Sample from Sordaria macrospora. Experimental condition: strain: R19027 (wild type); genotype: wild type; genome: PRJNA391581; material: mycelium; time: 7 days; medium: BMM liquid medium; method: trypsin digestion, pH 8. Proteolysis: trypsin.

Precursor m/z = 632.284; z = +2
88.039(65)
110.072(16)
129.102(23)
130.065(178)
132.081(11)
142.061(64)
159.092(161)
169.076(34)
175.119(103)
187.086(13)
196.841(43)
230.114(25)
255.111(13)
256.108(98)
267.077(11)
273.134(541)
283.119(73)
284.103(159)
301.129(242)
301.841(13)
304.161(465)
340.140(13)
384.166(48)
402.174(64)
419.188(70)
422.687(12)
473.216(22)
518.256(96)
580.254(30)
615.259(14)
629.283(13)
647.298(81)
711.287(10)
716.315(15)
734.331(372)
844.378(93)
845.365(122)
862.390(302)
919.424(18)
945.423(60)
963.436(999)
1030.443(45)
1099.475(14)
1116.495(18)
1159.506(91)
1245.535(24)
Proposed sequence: NWTQSEVDER, very strong
Intensity explained: 81% | Cleavages seen: 8 of 9 | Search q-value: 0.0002 | From protein: Glutamate dehydrogenase (SMACR_07546, A0A8S9A0U9) | Residues: 389-398 | Taxon: Sordaria macrospora | Peptide ends: one end was not made by the enzyme | Order taken from the database: N1-W2
Fragment ions:
963.436 y8
273.134 a2
304.161 y2
734.331 y6
862.390 y7
301.129 b2
159.092 immonium W
284.103 b2-NH3
175.119 y1
518.256 y4
844.378 y7-H2O
647.298 y5
283.119 b2-H2O
419.188 y3
88.039 immonium D
402.174 b3
945.423 y8-H2O
384.166 b3-H2O
230.114 internal TQ
473.216 y8-H2O++
716.315 y6-H2O
629.283 y5-H2O